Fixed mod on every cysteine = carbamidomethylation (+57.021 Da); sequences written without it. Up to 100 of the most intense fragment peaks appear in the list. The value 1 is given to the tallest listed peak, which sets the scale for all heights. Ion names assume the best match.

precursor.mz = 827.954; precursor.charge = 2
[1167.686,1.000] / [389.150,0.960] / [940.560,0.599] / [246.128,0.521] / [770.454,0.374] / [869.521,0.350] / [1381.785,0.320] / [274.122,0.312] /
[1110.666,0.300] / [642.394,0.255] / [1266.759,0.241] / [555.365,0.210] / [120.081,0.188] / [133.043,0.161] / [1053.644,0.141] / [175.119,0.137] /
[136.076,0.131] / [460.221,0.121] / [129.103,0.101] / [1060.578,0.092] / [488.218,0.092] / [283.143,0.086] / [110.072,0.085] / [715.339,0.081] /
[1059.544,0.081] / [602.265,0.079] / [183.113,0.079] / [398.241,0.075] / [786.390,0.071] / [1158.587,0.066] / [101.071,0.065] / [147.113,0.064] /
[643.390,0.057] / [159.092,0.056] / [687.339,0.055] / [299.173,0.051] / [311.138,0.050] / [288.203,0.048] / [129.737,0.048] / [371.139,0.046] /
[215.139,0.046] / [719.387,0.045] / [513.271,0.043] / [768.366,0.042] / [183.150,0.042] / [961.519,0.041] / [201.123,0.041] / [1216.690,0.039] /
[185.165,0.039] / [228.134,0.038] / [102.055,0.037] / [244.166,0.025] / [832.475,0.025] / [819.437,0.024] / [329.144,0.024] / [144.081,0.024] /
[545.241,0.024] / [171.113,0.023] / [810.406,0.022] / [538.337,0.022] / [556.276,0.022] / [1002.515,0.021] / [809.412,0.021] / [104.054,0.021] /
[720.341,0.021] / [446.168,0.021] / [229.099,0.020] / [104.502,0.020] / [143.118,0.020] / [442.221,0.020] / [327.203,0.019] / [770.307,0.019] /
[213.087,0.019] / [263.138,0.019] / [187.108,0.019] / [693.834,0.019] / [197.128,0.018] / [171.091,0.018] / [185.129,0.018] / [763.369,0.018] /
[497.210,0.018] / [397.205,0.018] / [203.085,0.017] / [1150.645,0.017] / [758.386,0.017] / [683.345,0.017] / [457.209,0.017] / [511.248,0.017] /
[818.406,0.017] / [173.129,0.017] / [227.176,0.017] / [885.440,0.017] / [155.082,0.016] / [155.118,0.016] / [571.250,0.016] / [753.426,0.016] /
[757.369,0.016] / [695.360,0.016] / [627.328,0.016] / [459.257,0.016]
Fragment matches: y12 at 1167.686 | b3 at 389.150 | y9 at 940.560 | a2 at 246.128 | y7 at 770.454 | y8 at 869.521 | y14 at 1381.785 | b2 at 274.122 | y11 at 1110.666 | y6 at 642.394 | y13 at 1266.759 | y5 at 555.365 | a1 at 133.043 | y10 at 1053.644 | y1 at 175.119 | a4 at 460.221 | b4 at 488.218 | b7 at 715.339 | b6 at 602.265 | b8 at 786.390 | immonium Q at 101.071 | internal AVQ at 299.173 | y2 at 288.203 | b3-H2O at 371.139 | b8-H2O at 768.366 | internal VQ at 228.134 | p-NH3 2+ at 819.437 | internal DVGG at 329.144 | b5 at 545.241 | internal GL at 171.113 | y5-NH3 at 538.337 | internal GL-CO at 143.118 | internal VGGL at 327.203 | internal LA at 185.129 | a8 at 758.386 | internal LL at 227.176 | internal PG at 155.082 | y7-NH3 at 753.426
Sequences that fit: {"CLDVGGLAVQSPGLLR": "near certain, 99%"}
PTMs: only the fixed ones
Calculated monoisotopic mass: 1653.8872 Da
Explained intensity: 74%
Backbone bonds with an ion: 12 of 15
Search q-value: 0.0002
Protein match: Distal membrane-arm assembly complex protein 2 (DMAC2, A0A8V0XZC5)
Protein positions: 195-210
Protein's organism: Gallus gallus
Measured neutral mass: 1653.893 Da

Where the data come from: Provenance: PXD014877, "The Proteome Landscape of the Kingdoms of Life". Sample details: organism: Gallus gallus; fraction: high-pH fraction 7. Proteolysis was carried out with trypsin. Peptides were fragmented with HCD and the spectra were recorded on Q Exactive.